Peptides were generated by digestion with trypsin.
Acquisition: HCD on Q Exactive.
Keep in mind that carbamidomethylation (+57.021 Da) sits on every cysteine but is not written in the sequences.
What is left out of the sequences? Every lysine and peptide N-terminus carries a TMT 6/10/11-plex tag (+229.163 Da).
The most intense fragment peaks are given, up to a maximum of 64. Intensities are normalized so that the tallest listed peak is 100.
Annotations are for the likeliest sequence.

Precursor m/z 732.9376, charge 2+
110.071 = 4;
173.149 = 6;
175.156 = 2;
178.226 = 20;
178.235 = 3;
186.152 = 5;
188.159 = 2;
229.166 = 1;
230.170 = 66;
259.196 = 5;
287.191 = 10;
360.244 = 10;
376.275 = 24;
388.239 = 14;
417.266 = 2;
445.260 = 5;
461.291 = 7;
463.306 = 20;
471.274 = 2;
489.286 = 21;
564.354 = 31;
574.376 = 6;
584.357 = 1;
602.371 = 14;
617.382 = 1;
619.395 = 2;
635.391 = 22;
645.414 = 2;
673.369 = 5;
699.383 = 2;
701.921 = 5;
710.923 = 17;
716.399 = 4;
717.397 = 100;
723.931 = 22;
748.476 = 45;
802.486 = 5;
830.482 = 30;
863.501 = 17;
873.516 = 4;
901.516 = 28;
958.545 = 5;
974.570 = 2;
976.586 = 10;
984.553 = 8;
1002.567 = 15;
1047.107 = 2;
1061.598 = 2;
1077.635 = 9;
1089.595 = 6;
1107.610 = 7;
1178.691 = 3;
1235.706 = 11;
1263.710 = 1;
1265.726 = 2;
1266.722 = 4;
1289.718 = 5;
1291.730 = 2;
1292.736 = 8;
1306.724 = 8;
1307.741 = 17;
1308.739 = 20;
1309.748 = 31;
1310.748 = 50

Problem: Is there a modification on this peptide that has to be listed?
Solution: The answer is no.

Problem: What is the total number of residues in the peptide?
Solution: A total of 10 residues.

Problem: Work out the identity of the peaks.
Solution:
- 376.275: y1 +K
- 463.306: y2 +S
- 564.354: y3 +T
- 635.391: y4 +A
- 748.476: y5 +L
- 863.501: y6 +D
- 976.586: y7 +L
- 1077.635: y8 +T
- 1178.691: y9 +T
- 287.191: b1 +G
- 388.239: b2 +T
- 489.286: b3 +T
- 602.371: b4 +L
- 717.397: b5 +D
- 830.482: b6 +L
- 901.516: b7 +A
- 1002.567: b8 +T
- 1089.595: b9 +S
- 617.382: y4-H2O
- 471.274: b3-H2O
- 584.357: b4-H2O
- 699.383: b5-H2O
- 984.553: b8-H2O
- 259.196: a1
- 360.244: a2
- 461.291: a3
- 574.376: a4
- 802.486: a6
- 974.570: a8
- 1061.598: a9
- 723.931: precursor-H2O(2+)
- 230.170: intact tag

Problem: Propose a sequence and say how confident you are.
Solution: GTTLDLATSK
Confidence: very high

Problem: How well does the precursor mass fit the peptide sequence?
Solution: Since the calculated m/z is 732.9373, the error works out to +0.4 ppm.

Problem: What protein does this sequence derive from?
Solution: Protein deacetylase HDAC6 (Hdac6, A0A8I6GM68), residues 947 to 956.

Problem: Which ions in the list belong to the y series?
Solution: y1, y2, y3, y4, y5, y6, y7, y8 and y9.